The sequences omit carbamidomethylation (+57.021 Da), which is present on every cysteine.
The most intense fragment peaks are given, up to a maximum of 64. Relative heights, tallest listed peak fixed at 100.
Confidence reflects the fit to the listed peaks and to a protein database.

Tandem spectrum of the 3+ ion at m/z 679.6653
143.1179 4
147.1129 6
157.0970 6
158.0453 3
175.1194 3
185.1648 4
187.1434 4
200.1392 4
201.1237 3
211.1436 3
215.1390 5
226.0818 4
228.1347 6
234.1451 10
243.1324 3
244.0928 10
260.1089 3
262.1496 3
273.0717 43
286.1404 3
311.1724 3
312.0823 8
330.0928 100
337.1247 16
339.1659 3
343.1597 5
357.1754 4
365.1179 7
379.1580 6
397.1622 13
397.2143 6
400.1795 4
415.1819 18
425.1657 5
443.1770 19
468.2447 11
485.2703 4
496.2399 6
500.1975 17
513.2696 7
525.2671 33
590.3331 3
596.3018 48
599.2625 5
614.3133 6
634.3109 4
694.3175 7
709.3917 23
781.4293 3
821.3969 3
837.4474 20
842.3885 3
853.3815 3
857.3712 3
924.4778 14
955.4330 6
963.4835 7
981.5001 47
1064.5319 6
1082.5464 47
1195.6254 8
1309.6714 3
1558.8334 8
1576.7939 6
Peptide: [Formyl]-EDGIGVENLTGSGAIAGAYSK - high, 90%
Chemical formula: C86H137N23O34; Explained intensity: 81%; Stretches of unproven order: G13-A14, A18-Y19
Ion assignments: b3 at 330.0928; y6 at 596.3018; y12 at 1082.5464; y11 at 981.5001; b2 at 273.0717; y5 at 525.2671; y7 at 709.3917; y9 at 837.4474; b4 at 443.1770; a4 at 415.1819; b5 at 500.1975; y10 at 924.4778; y4 at 468.2447; int. EN at 244.0928; y2 at 234.1451; b3-H2O at 312.0823; y13 at 1195.6254; y11-H2O at 963.4835; y17-H2O at 1576.7939; int. GV at 157.0970; y1 at 147.1129; int. GAYS at 379.1580; int. NL at 228.1347; y12-H2O at 1064.5319; b9 at 955.4330; b6 at 599.2625; int. LT at 215.1390; b4-H2O at 425.1657; int. VEN at 343.1597; int. NL-CO at 200.1392; int. ENL at 357.1754; int. GVEN at 400.1795; int. LT-CO at 187.1434; int. EN-H2O at 226.0818; b1 at 158.0453; int. DGI at 286.1404; int. ENL-H2O at 339.1659; y14 at 1309.6714

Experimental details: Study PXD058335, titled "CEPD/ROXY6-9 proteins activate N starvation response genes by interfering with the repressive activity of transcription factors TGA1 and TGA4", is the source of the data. Taxonomy: Arabidopsis thaliana. Experimental condition: strain: Col-0; material: root; treatment: biotin 150 µM, 1 h; extract: streptavidin pull-down of biotinylated proteins. Protease used: trypsin. MS instrument: Q Exactive HF. Fragment m/z values are singly charged equivalents where a charge could be assigned, and as recorded otherwise.